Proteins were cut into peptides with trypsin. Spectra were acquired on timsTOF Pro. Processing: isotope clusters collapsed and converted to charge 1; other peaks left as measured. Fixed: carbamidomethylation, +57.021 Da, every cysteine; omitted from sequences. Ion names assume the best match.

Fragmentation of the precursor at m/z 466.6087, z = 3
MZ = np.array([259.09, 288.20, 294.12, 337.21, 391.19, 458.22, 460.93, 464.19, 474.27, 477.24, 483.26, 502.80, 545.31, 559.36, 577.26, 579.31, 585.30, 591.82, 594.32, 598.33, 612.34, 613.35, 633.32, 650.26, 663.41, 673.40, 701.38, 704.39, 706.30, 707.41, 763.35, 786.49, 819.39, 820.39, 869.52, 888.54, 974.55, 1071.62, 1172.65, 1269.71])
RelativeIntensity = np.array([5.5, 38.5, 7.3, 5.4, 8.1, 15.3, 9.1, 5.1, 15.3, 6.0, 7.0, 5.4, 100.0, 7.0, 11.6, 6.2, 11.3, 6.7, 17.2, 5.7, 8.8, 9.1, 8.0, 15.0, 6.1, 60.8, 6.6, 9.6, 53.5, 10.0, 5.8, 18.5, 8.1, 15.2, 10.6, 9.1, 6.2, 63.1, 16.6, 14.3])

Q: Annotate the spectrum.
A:
288.20: y2 +LR
474.27: y4 +GE
545.31: y5 +A
673.40: y6 +K
337.21: y6^2
786.49: y7 +L
974.55: y9 +ST
1071.62: y10 +P
1172.65: y11 +T
1269.71: y12 +P
612.34: b6
869.52: y8-H2O
594.32: b6-H2O
707.41: b7-H2O
460.93: prec-NH3^3

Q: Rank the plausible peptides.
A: {"KPTPSTLKAGELR": "confident"}

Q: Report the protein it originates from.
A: Collagen alpha-1(IV) chain (COL4A1, P02462), residues 1644 to 1656.

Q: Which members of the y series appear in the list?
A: y2, y4, y5, y6, y7, y9, y10, y11 and y12.

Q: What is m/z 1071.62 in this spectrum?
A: The peak at m/z 1071.62 is y10: the last 10 residues (PSTLKAGELR), charge 1+.

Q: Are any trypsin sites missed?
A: 1, C-terminal to K8.